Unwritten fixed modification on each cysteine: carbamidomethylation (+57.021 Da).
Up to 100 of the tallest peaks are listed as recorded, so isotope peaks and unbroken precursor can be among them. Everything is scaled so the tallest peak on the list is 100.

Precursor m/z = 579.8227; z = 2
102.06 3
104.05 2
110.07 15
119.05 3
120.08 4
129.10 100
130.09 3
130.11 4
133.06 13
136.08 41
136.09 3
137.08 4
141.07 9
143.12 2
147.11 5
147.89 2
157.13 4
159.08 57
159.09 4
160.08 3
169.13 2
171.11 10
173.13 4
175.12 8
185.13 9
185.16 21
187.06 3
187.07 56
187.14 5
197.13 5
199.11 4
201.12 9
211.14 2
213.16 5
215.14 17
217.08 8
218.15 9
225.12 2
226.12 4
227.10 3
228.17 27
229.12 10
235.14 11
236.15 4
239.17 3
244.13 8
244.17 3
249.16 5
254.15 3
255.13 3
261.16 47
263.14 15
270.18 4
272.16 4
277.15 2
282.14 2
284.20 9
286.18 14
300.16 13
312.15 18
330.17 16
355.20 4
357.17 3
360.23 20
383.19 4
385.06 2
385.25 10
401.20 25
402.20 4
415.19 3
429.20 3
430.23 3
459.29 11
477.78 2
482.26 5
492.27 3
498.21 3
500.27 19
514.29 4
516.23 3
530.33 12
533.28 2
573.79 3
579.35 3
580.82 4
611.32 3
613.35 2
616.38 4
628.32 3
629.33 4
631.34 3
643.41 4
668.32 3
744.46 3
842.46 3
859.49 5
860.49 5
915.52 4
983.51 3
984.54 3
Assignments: 133.06 y1, 159.08 a2, 160.08 a2 isotope, 187.07 b2, 244.13 y2-NH3, 261.16 y2, 270.18 int AVV, 272.16 a3, 282.14 b3-H2O, 284.20 int LAV, 286.18 int TLA, 300.16 b3, 312.15 int LDT-H2O, 330.17 int LDT, 360.23 y3, 385.25 int TLAV, 401.20 int ALDT, 402.20 int ALDT isotope, 415.19 b4, 459.29 y4, 477.78 y9-H2O++, 498.21 b5-H2O, 516.23 b5, 530.33 y5, 643.41 y6, 744.46 y7, 842.46 y8-NH3, 859.49 y8, 860.49 y8 isotope
Peptide matches:
1. DALDTLAVVKN	0.99
Formula: C50H87N13O18 | Calculated mass: 1157.6292 Da | Explained intensity: 42% | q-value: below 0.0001 | From protein: Cytochrome b-c1 complex subunit 7 (qcr7, Q871K1) | Location: 113-123 | Protein's organism: Neurospora crassa

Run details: Origin (species): Neurospora crassa. Experimental condition: strain: FGSC 2489; genotype: wild type; medium: Vogel's salts, pre-grown on 2% sucrose; treatment: D-galacturonic acid + L-rhamnose; dose: 1 mM each; time: 2 minute. The peptides come from proteins digested with trypsin. The experiment used Q Exactive as its mass spectrometer.